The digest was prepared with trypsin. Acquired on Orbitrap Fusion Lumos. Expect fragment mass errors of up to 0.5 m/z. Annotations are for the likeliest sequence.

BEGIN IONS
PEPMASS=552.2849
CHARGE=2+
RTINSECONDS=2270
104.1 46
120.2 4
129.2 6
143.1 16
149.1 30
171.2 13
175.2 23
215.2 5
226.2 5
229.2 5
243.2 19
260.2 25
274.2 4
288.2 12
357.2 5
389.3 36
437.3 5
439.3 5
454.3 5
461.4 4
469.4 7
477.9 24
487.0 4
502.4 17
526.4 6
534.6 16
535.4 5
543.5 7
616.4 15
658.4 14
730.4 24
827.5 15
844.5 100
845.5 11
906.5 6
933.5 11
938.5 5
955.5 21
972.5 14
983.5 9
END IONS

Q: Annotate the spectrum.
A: 175.2 -> y1 | 288.2 -> y2 | 389.3 -> y3 | 502.4 -> y4 | 616.4 -> y5 | 730.4 -> y6 | 844.5 -> y7 | 972.5 -> y8 | 487.0 -> y8++ | 260.2 -> b2 | 827.5 -> y7-NH3 | 955.5 -> y8-NH3 | 477.9 -> y8-H2O++ | 243.2 -> b2-NH3 | 357.2 -> b3-NH3 | 543.5 -> prec-H2O++ | 845.5 -> y7 iso1

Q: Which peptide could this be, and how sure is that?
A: MQNNNITIR (0.99)

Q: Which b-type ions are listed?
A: b2.